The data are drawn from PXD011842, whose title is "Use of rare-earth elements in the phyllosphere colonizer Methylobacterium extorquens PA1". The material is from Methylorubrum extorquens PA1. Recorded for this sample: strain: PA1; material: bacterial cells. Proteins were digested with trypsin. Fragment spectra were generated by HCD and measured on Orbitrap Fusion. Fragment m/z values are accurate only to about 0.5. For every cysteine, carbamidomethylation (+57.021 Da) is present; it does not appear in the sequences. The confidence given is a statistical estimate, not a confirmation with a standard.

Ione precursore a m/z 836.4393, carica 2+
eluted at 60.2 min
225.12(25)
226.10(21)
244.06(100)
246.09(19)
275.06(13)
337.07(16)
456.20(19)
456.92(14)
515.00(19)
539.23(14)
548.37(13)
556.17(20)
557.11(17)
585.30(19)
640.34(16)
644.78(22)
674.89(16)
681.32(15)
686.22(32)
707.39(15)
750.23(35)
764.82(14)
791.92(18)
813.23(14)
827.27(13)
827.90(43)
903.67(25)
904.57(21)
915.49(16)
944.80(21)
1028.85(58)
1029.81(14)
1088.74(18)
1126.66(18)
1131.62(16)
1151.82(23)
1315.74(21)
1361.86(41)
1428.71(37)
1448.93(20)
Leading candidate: SSNTGHALFTDIALPK, fairly high, 90%
PTMs: none | Elemental formula: C74H118N20O24 | Monoisotopic mass: 1670.8628 Da | Explained intensity: 29% | Bond coverage: 5 of 15 | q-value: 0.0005 | Neutral mass: 1670.864 Da
Peak assignments: {"y2": 244.06, "a6": 556.17, "precursor-H2O++": 827.90, "b9": 915.49, "y10": 1088.74, "b11": 1131.62, "b13": 1315.74, "b14": 1428.71}